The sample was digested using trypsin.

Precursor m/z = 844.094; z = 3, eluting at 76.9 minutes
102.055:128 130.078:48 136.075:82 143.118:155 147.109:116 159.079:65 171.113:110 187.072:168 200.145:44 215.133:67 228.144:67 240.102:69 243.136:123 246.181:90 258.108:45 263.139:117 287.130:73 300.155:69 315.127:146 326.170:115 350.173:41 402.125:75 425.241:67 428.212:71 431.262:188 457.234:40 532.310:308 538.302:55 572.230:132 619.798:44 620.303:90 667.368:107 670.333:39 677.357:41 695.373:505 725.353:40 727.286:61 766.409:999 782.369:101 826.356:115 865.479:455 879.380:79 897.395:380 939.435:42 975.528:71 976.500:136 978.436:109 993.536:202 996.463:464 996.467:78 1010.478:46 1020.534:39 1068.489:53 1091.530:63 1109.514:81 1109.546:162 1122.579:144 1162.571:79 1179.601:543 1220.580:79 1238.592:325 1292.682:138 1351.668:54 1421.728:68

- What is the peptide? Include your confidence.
  AVGDNDPLDVLEIGEQVAYTGQVK
Posterior probability: 99%

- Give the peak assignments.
  y2+ 246.181, y4+ 431.262, y5+ 532.310, y6+ 695.373, y7+ 766.409, y8+ 865.479, y9+ 993.536, y10+ 1122.579, y11+ 1179.601, y12+ 1292.682, y13+ 1421.728, b2+ 171.113, b6+ 572.230, b8+ 782.369, b9+ 897.395, b10+ 996.463, b11+ 1109.546, b12+ 1238.592, b13+ 1351.668, y6-H2O+ 677.357, y9-H2O+ 975.528, y11-NH3+ 1162.571, b9-H2O+ 879.380, b11-H2O+ 1091.530, b12-H2O+ 1220.580, a2+ 143.118, internal GE 187.072, internal LE 243.136, internal EQ 258.108, internal EIG 300.155, internal DPL 326.170, internal GDND 402.125, internal PLDV 425.241, internal IGEQ 428.212, internal PLDVLE 667.368, E immonium 102.055, Y immonium 136.075

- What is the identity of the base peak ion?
  At m/z 766.409 the ion is y7+, which denotes the last 7 residues (AYTGQVK), charge 1+.

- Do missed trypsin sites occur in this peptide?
  None.